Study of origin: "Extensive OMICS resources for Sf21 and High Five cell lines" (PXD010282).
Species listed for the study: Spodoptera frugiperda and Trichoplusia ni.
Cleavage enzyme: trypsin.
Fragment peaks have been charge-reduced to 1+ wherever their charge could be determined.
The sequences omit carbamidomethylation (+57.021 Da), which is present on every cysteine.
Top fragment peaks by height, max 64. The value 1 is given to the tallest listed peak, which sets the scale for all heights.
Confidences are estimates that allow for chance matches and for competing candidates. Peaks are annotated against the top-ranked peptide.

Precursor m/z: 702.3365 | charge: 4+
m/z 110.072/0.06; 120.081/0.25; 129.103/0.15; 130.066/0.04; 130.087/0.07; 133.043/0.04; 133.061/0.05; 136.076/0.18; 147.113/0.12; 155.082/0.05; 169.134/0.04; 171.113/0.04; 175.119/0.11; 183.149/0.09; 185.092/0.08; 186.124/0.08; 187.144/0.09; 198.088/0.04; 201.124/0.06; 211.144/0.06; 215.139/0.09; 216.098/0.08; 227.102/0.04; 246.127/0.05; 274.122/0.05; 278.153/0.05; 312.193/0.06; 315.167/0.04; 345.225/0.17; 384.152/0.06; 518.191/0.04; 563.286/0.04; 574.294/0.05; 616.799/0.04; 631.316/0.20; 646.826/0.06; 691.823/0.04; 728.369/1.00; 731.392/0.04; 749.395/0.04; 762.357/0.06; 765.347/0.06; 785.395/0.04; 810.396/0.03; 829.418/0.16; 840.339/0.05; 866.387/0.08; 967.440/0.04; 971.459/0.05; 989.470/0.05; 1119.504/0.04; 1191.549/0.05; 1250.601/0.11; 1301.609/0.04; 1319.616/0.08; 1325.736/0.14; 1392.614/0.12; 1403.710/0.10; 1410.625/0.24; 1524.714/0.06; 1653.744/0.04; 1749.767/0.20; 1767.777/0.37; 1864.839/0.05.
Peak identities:
175.119,y1 +R
345.225,y3 +IG
574.294,y5 +ND
631.316,y6 +G
728.369,y7 +P
829.418,y8 +T
840.339,b7
1250.601,b11
1410.625,b12 +C
762.357,b13++ +I
1767.777,b15 +ED
1864.839,b16 +P
989.470,b17++ +L
1119.504,b10-H2O
616.799,b11-H2O++
1392.614,b12-H2O
1749.767,b15-H2O
155.082,int PG
171.113,int IG
183.149,int PL-CO
185.092,int PS
187.144,int LT-CO
201.124,int SL
211.144,int PL
215.139,int LT
246.127,int LC-CO
274.122,int LC
312.193,int PLT
384.152,int PGND
518.191,int CIED
110.072,imm(H)
133.043,imm(C(cam))
Proposed sequence: EMNDGHRPSLLCIEDPLTPGNDIGR, probability 99%
Modified residues: only the fixed ones
Explained intensity: 63%
Observed mass: 2805.317 Da
Order not fixed by the main ion series: E1-R7, P8-L11, E14-D15, N21-D22, I23-G24